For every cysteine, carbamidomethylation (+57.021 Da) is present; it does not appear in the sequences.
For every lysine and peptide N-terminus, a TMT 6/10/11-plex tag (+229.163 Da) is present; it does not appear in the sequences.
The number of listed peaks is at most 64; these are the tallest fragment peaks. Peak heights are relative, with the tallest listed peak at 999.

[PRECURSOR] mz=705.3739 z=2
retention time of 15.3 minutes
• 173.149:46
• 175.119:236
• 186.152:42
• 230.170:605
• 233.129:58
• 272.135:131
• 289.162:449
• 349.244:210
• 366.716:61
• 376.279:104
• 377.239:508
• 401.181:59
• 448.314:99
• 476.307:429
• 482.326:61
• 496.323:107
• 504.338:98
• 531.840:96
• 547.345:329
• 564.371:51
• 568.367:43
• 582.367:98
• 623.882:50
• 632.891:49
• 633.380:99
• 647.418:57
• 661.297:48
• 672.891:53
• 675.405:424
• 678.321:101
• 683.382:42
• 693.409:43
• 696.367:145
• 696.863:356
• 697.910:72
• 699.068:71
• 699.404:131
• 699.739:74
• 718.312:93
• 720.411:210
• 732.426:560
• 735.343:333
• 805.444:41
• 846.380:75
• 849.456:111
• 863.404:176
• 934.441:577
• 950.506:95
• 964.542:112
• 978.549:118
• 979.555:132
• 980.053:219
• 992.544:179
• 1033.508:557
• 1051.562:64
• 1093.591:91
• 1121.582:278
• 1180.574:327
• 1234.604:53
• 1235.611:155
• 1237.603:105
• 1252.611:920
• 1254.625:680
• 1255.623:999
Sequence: FVAQGPYENR
Confidence: very high, 99%
Modifications: only the fixed ones
Labelled peaks: y1 (175.12) | intact tag (230.17) | y2-NH3 (272.14) | y2 (289.16) | a1 (349.24) | b1 (377.24) | y3-NH3 (401.18) | a2 (448.31) | b2 (476.31) | b3 (547.35) | y5-NH3 (661.30) | b4 (675.41) | y5 (678.32) | precursor-H2O++ (696.37) | precursor-NH3++ (696.86) | y6-NH3 (718.31) | b5 (732.43) | y6 (735.34) | y7-NH3 (846.38) | y7 (863.40) | y8 (934.44) | a7 (964.54) | b7 (992.54) | y9 (1033.51) | a8 (1093.59) | b8 (1121.58)

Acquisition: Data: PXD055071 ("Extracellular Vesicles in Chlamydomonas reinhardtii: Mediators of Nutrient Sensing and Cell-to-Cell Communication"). Sample source (organism): Chlamydomonas reinhardtii. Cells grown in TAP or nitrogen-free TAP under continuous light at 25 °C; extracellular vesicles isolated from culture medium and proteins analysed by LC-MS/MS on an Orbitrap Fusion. The sample: material: extracellular vesicles from culture medium. The digest was prepared with trypsin. MS2 spectra: HCD, acquired on Orbitrap Fusion.